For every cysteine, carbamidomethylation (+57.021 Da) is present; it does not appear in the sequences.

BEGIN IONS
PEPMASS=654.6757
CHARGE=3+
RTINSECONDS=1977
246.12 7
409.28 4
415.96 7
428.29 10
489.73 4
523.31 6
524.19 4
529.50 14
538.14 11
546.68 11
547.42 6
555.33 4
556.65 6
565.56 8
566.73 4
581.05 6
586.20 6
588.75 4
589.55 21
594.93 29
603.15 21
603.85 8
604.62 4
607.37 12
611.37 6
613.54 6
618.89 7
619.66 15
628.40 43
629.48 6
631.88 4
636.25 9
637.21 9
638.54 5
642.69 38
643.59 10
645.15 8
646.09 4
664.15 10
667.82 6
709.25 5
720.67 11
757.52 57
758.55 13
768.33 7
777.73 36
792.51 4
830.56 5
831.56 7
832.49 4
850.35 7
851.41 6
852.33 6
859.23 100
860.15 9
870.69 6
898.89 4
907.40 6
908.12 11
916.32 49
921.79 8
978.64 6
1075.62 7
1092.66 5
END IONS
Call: MNYNIRGENIEVTPALK
Est. probability: 99%
Other contenders: nothing close
Modified residues: none
Calculated mass: 1961.0040 Da
Share of listed intensity explained: 55%
Cleavages seen: 12 of 16
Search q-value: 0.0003
Protein: Ribosome hibernation promotion factor (yvyD, P28368)
Taxon: Bacillus subtilis
Precursor neutral mass: 1961.005 Da
Residues the ladder does not order: G7-E8, P14-K17
What each peak is: 859.23 y15++ | 757.52 y7+ | 916.32 y16++ | 628.40 y6+ | 777.73 y14++ | 603.15 b10++ | 529.50 y5+ | 758.55 y7+ isotope | 546.68 b9++ | 538.14 b9-H2O++ or b9-NH3++ | 720.67 y13++ | 428.29 y4+ | 664.15 y12++ | 636.25 b5+ | 246.12 b2+ | 523.31 b4+ | 629.48 y6+ isotope | 667.82 b11++ | 792.51 b6+ | 409.28 b3+ | 489.73 b8++

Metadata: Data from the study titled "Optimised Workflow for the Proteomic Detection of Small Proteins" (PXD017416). The biological source of the sample is Bacillus subtilis subsp. subtilis str. 168. The sample: strain: 168 trp+; material: cells (intracellular proteins); extract: Lys-C digest; method: LTQ Orbitrap Elite, CID. The peptide ions were fragmented by CID. Fragment masses are of low resolution, good to about 0.5 m/z.